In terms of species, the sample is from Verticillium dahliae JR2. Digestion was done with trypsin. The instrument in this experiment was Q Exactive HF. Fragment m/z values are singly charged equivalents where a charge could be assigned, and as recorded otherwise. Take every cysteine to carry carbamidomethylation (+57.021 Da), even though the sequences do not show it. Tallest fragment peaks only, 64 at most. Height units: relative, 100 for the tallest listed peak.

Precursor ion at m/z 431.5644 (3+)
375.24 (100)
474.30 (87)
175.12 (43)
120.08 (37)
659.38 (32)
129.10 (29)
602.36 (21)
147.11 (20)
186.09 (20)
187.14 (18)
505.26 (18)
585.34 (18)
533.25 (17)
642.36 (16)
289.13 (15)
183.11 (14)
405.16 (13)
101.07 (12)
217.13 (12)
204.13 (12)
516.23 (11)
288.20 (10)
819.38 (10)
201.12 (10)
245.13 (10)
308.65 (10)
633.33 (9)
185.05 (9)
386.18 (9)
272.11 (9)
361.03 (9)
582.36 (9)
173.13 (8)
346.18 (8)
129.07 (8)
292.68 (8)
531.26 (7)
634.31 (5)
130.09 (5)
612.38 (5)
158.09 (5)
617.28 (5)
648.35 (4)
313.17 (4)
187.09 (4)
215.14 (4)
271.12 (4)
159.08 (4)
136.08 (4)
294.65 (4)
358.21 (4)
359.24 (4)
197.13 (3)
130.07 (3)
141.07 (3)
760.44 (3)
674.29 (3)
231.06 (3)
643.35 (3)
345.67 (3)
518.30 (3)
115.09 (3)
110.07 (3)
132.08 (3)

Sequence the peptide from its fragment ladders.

The precursor is at m/z 431.5644, its charge is 3+, and its neutral mass is 1291.671 Da.

y series (read from the C-terminus; start 19.018, water plus a proton):
y1 175.12: +156.10 = R
y2 288.20: +113.08 = L/I
y3 375.24: +87.04 = S
y4 474.30: +99.06 = V
y5 602.36: +128.06 = Q
y6 659.38: +57.02 = G
Between the last y ion and the whole peptide (MH+): 633.30 = residues left unassigned

The b-ion series, read from the N-terminus, with a start of 1.007 (one proton):
b2 289.13: +288.12 = possibly C(+57.02) + K
b3 386.18: +97.05 = P
b4 533.25: +147.07 = F
b5 634.31: +101.06 = T
b7 819.38: +185.07 = possibly A + N, or G + Q

Result: [gap 288.12]PFTGQVSLR, incomplete where a mass is shown. Mass does not tell L from I, so L stands for either.

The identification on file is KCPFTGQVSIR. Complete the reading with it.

Gap 288.12 -> KC(cam) (288.126)
Calculated mass 1291.671 Da; observed 1291.671 Da.

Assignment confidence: near certain, 99%
Fragment matches:
175.12  y1
288.20  y2
375.24  y3
474.30  y4
602.36  y5
659.38  y6
289.13  b2
386.18  b3
533.25  b4
634.31  b5
819.38  b7
158.09  y1-NH3
358.21  y3-NH3
585.34  y5-NH3
292.68  y5-H2O++
642.36  y6-NH3
271.12  b2-H2O
272.11  b2-NH3
516.23  b4-NH3
617.28  b5-NH3
308.65  b5-H2O++
674.29  b6-NH3
505.26  a4
141.07  int. TG-H2O
159.08  int. TG
173.13  int. SI-CO
183.11  int. SI-H2O
186.09  int. GQ
201.12  int. SI
217.13  int. PF-CO
245.13  int. PF
346.18  int. PFT
405.16  int. CPF
531.26  int. PFTGQ
101.07  immonium Q
120.08  immonium F